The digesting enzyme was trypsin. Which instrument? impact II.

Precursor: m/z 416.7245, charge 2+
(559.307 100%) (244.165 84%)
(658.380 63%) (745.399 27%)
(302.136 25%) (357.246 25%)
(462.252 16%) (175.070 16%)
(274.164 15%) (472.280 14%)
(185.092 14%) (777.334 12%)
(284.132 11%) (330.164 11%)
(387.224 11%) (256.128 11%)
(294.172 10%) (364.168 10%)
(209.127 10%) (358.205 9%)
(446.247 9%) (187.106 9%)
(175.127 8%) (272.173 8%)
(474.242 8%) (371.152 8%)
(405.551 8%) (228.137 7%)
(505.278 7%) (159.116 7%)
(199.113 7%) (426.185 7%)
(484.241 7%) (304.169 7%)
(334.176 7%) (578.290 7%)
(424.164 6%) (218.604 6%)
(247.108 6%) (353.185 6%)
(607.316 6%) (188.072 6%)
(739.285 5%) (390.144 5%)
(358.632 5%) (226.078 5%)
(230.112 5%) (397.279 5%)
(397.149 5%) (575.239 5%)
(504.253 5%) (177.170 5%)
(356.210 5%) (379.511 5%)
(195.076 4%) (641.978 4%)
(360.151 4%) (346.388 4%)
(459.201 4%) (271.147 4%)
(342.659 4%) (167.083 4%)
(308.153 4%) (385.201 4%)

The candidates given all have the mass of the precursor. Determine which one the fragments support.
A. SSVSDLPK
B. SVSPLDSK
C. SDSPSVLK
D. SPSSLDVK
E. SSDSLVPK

The peptide is SSVSDLPK (A).

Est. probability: 99%
Peak annotations: 559.307 y5, 244.165 y2, 658.380 y6, 745.399 y7, 302.136 internal-VSD, 357.246 y3, 175.070 b2, 472.280 y4, 256.128 b3-H2O, 187.106 internal-SV, 271.147 y5-H2O 2+